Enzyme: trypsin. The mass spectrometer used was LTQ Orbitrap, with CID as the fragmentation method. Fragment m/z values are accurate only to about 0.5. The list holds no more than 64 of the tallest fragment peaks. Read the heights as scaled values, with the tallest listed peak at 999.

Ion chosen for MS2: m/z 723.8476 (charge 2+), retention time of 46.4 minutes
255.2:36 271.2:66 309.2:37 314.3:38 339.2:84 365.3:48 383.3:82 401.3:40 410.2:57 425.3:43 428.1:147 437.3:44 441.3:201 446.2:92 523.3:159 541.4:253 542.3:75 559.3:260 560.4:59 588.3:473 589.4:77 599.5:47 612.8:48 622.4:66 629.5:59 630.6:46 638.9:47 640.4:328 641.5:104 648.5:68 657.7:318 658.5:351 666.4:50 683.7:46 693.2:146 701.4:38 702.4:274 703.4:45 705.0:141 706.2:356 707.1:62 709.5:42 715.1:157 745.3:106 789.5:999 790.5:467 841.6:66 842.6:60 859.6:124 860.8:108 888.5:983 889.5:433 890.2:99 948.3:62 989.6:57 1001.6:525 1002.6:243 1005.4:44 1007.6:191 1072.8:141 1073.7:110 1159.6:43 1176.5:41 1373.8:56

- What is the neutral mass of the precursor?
  The value is 1445.681 Da, the product of (m/z − 1.00728) and 2.

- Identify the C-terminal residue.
  D, that is, aspartate.

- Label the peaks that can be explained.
    271.2 y2
  441.3 y4
  588.3 y5
  702.4 y6
  789.5 y7
  888.5 y8
  1001.6 y9
  1072.8 y10
  666.4 y13++
  446.2 b5
  559.3 b6
  658.5 b7
  745.3 b8
  859.6 b9
  1176.5 b12
  541.4 b6-H2O
  640.4 b7-H2O
  841.6 b9-H2O
  989.6 b10-NH3
  1159.6 b12-NH3
  657.7 b13++ or y13-H2O++
  715.1 precursor-H2O++
  560.4 b6 iso1
  589.4 y5 iso1
  641.5 b7-H2O iso1
  703.4 y6 iso1
  790.5 y7 iso1
  889.5 y8 iso1
  1002.6 y9 iso1
  1073.7 y10 iso1

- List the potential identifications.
  DGTTAIVSNFGLHD
How sure: very high, 99%